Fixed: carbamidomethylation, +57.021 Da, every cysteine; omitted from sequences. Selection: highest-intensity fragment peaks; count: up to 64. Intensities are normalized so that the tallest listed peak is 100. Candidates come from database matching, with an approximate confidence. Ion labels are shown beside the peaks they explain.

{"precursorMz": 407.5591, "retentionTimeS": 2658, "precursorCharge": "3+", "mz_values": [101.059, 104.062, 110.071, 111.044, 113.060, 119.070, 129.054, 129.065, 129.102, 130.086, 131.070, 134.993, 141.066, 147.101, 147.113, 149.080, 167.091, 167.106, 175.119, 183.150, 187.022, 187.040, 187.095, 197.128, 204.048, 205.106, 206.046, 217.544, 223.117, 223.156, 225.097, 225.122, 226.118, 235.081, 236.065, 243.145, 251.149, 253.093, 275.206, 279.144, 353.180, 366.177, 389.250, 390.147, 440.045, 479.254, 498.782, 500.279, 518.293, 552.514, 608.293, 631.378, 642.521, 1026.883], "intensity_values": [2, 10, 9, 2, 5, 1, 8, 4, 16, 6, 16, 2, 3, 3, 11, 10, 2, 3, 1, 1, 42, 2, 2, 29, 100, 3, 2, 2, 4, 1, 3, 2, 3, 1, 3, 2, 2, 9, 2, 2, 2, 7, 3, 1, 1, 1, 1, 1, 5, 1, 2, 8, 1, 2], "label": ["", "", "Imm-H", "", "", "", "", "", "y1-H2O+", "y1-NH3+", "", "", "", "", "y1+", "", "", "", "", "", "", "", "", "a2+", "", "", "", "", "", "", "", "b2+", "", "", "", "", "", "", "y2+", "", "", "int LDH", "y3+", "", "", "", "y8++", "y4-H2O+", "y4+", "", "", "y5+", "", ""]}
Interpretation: (pyro)-QLLDHLENKK
Probability: 0.99
Theoretical neutral mass: 1219.6561 Da
Mass error: -0.5 ppm
Intensity explained: 27%
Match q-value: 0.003
Protein match: UDP-glucose:glycoprotein glucosyltransferase 2 (UGGT2, Q9NYU1)
Taxon: Homo sapiens

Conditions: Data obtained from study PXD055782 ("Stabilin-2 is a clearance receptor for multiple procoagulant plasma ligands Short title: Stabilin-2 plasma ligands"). The sample under study is from Homo sapiens. Sample details: material: cultured cells incubated with human plasma; treatment: human plasma and biotin (TurboID proximity labeling); extract: streptavidin pull-down of biotinylated proteins. Proteolysis was carried out with trypsin. Acquisition details: instrument Q Exactive, fragmentation HCD.